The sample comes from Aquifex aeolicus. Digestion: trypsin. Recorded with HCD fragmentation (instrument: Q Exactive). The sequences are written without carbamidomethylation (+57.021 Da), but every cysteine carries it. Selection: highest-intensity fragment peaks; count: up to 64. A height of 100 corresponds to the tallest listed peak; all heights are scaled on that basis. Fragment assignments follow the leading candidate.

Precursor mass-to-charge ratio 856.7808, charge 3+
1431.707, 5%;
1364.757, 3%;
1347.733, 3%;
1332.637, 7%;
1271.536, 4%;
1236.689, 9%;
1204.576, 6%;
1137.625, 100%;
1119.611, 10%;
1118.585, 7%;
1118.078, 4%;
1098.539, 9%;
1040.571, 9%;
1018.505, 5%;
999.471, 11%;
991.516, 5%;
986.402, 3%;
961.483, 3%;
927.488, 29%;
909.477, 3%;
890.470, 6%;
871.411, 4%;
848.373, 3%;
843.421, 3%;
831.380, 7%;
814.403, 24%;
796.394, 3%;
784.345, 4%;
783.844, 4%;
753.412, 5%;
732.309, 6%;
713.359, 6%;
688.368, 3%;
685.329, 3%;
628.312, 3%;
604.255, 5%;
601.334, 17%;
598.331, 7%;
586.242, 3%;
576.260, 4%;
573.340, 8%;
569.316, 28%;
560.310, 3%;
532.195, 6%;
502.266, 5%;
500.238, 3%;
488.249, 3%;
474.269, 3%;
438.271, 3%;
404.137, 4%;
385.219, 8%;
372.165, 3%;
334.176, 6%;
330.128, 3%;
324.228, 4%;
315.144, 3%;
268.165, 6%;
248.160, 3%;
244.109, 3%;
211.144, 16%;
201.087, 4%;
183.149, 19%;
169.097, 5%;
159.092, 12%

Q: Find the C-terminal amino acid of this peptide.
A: K = lysine.

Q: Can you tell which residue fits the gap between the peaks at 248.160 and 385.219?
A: The gap amounts to 137.059; the matching residue is histidine (H) at residue mass 137.059.

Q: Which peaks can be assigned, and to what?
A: 159.092: imm. W; 169.097: int. PA; 183.149: int. PI-CO; 211.144: int. PI; 244.109: int. GW; 248.160: y2+; 268.165: int. PAV; 315.144: int. WQ; 324.228: int. PII; 334.176: b3+; 372.165: int. GWQ; 385.219: y3+; 404.137: int. CGW; 438.271: int. QVPI; 474.269: a5+; 502.266: b5+; 532.195: int. CGWQ; 560.310: y10-H2O++; 569.316: y10++; 573.340: a6+; 598.331: y5+; 601.334: b6+; 628.312: int. PAVSLC; 688.368: b7+; 713.359: y6+; 796.394: y7-H2O+; 814.403: y7+; 909.477: y8-H2O+; 927.488: y8+; 961.483: b9+; 1018.505: b10+; 1040.571: y9+; 1118.078: y20++; 1118.585: y20++ 13C; 1119.611: y10-H2O+; 1137.625: y10+; 1204.576: b11+; 1236.689: y11+; 1332.637: b12+; 1347.733: y12-NH3+; 1364.757: y12+; 1431.707: b13+

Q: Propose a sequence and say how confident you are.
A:
  LGYPAVSLCGWQVPIITDNVHTK (99%)

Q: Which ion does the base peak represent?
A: Identity of m/z 1137.625: y10+ - the last 10 residues (PIITDNVHTK), charge 1+.

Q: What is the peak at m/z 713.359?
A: The annotation at m/z 713.359 is y6+, which stands for the last 6 residues (DNVHTK), charge 1+.